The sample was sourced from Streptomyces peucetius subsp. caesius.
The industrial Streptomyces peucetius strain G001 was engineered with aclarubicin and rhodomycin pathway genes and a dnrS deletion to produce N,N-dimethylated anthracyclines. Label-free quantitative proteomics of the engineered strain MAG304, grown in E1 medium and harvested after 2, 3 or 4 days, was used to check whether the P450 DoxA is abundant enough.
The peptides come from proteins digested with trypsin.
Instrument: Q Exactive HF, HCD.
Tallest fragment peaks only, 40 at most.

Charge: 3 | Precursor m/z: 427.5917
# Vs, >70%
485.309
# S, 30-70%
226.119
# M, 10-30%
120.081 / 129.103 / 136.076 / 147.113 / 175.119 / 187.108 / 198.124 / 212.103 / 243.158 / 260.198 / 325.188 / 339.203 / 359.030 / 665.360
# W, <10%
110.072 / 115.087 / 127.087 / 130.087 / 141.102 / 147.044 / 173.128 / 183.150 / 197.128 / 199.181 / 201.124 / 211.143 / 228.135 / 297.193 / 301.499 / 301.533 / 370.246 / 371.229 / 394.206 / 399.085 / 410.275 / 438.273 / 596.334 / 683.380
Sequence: LPNISASIPQLK
How sure: 99%
Chemical formula: C58H101N15O17; Theoretical neutral mass: 1279.7500 Da; Intensity explained: 72%; Bond coverage: 8 of 11; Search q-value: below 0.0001; Residues whose order the peaks leave open: L1-P2, S5-A6, P9-Q10
Assigned peaks: 485.309 -> y(4)+ | 226.119 -> internal PQ | 325.188 -> b(3)+ | 212.103 -> internal PN | 339.203 -> internal IPQ | 129.103 -> y(1)-H2O+ | 260.198 -> y(2)+ | 243.158 -> y(4)++ | 665.360 -> b(7)-H2O+ | 147.113 -> y(1)+ | 198.124 -> internal PQ-CO | 173.128 -> internal IS-CO | 371.229 -> y(3)-NH3+ | 297.193 -> a(3)+ | 370.246 -> y(3)-H2O+ | 410.275 -> a(4)+ | 130.087 -> y(1)-NH3+ | 228.135 -> internal NI | 201.124 -> internal IS | 438.273 -> b(4)+ | 183.150 -> a(2)+ | 683.380 -> b(7)+ | 211.143 -> b(2)+ | 596.334 -> b(6)+